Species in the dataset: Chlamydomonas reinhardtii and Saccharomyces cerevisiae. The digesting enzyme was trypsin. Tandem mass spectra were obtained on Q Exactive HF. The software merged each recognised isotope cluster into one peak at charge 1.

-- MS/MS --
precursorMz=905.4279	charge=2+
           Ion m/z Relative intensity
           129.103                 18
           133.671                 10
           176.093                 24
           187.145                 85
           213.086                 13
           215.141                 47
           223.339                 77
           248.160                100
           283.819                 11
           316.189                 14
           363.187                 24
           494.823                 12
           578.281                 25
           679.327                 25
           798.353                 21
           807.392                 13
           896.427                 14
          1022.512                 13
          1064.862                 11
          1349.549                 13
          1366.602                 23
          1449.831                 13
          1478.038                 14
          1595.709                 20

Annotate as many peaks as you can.
248.160 -> y2+ +TK | 363.187 -> y3+ +D | 578.281 -> y5+ +SQ | 679.327 -> y6+ +T | 807.392 -> y7+ +Q | 1022.512 -> y9+ +SK | 1595.709 -> y14+ | 798.353 -> y14++ | 215.141 -> b2+ +TL | 316.189 -> b3+ +T | 129.103 -> y1-H2O+ | 187.145 -> a2+ | 896.427 -> p-H2O++

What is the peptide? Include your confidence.
1. TLTENDNSKQTSQDTK, confident

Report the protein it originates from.
Ras-like protein 2 (RAS2, P01120, Saccharomyces cerevisiae), residues 181 to 196.

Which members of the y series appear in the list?
y2, y3, y5, y6, y7, y9 and y14.

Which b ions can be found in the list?
b2 and b3.